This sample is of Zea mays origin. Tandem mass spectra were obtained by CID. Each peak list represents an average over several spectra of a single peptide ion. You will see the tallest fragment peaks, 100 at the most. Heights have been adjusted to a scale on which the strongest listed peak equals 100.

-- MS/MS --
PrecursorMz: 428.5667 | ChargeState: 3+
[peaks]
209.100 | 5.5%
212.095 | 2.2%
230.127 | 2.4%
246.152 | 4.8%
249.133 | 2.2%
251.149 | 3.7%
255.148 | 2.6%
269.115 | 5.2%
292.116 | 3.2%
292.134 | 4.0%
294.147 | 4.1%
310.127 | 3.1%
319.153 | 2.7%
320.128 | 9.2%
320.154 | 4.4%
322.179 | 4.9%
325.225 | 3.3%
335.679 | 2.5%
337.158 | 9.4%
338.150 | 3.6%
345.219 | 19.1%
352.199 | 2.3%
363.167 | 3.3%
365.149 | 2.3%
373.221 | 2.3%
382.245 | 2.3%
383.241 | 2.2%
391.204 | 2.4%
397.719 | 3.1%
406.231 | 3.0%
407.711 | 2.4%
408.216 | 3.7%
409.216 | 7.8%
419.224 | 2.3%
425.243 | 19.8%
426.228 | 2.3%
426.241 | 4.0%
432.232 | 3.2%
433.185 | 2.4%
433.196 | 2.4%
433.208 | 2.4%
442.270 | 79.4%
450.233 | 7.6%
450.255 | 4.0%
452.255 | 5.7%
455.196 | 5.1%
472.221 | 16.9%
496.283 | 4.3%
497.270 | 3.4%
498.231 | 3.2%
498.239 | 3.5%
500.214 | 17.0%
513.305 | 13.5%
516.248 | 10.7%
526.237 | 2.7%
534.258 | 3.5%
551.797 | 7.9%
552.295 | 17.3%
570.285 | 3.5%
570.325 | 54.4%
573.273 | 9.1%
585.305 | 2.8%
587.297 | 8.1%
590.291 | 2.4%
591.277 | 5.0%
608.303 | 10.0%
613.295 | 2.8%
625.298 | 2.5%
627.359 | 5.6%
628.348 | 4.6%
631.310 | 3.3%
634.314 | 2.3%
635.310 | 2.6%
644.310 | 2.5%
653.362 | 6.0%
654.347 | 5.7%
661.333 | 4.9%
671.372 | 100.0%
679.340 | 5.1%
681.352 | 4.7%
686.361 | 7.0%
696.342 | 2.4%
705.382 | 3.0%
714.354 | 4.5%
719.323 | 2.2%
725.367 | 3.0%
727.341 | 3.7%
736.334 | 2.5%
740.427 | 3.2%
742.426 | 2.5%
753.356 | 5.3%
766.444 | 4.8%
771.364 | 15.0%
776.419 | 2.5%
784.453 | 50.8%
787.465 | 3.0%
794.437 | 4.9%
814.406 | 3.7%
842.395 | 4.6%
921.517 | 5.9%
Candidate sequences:
- YQAHLTGAPVAR - 0.99
Matched intensity: 68%
Bond coverage: 8 of 11
Identified fragments:
- y7, 671.37
- y4, 442.27
- y6, 570.33
- y8, 784.45
- y4-NH3, 425.24
- y3, 345.22
- y11-NH3(2+), 552.30
- b4, 500.21
- a4, 472.22
- b7, 771.36
- y5, 513.31
- int QAH, 337.16
- y11-H2O(2+), 551.80
- int HLTG, 409.22
- int QAHL, 450.23
- y7-H2O, 653.36
- y9, 921.52
- y9-H2O(2+), 452.26
- y7-NH3, 654.35
- int AH, 209.10
- b7-H2O, 753.36
- int AHL, 322.18
- y2, 246.15
- y8-H2O, 766.44
- b8, 842.40
- b6, 714.35
- y5-NH3, 496.28
- y4-NH3+i, 426.24
- int HL, 251.15
- a8, 814.41
- b3, 363.17
- a5, 585.31
- b5, 613.30
- b6-H2O, 696.34